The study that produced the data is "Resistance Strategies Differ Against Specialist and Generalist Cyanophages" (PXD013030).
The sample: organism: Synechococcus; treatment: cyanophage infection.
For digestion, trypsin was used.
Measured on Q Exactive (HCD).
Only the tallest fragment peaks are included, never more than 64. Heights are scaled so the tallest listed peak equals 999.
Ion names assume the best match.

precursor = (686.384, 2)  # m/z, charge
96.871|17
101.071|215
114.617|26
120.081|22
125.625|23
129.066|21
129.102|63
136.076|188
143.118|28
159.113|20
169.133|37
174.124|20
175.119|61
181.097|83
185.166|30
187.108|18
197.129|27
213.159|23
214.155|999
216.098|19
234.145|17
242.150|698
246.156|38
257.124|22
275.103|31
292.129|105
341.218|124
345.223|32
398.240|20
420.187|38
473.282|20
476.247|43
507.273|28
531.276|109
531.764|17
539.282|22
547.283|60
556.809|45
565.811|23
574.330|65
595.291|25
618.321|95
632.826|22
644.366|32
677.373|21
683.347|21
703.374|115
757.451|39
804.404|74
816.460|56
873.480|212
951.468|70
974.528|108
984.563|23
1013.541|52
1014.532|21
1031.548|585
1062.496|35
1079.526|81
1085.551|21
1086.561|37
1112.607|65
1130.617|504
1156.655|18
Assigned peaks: 214.155 a2, 242.150 b2, 1031.548 y10, 1130.617 y11, 101.071 a1, 873.480 y8, 341.218 b3, 703.374 y6, 974.528 y9, 574.330 y5, 1112.607 y11-H2O, 175.119 y1, 816.460 y7, 1013.541 y10-H2O, 556.809 y11-H2O^2, 246.156 y2, 345.223 y3, 185.166 internal LV-CO, 507.273 y10-H2O^2, 213.159 internal LV, 565.811 y11^2, 129.066 b1, 677.373 precursor-H2O^2, 398.240 b4, 473.282 y4, 216.098 internal GTG
Hits: {"[Carbamidomethyl]-ALVGTGLETQVAR": "moderate"}
Neutral mass: 1370.753 Da